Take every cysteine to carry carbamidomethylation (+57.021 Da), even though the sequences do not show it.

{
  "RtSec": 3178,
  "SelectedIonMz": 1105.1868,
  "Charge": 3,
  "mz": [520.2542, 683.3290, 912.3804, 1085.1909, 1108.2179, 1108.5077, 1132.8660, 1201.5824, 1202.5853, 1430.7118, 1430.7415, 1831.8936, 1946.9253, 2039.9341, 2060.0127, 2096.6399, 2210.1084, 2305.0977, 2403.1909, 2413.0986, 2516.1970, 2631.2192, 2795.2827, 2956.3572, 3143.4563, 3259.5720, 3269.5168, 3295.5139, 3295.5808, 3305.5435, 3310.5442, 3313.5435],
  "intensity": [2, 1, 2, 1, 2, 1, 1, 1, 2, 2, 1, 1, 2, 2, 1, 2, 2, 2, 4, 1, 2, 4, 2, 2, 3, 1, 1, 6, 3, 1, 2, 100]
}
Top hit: GLWYYDNPSGTIN[Deamidated]GGTWRPFEPTACSIPR - 85%; alternatively anything else - 15%
Modified residues: deamidation on N13 | Elemental formula: C150H213N39O45S | Calculated monoisotopic mass: 3312.5298 Da | Share of listed intensity explained: 79%
Annotated peaks: y(12) (1430.7118) | y(16) (1831.8936) | y(17) (1946.9253) | y(18) (2060.0127) | y(21) (2305.0977) | y(22) 2+ (1201.5824) | y(23) (2516.1970) | y(24) (2631.2192) | y(27) (3143.4563) | b(4) (520.2542) | b(5) (683.3290) | b(7) (912.3804) | b(18) (2039.9341) | b(21) (2413.0986) | precursor (3313.5435)

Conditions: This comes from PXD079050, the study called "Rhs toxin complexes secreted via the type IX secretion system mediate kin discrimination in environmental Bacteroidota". Species of origin: Chryseobacterium nematophagum. Experimental condition: material: culture supernatant (secreted proteins); genotype: wild type; time: overnight culture; extract: TCA precipitation. The digesting enzyme was trypsin. The measurements were made on timsTOF HT.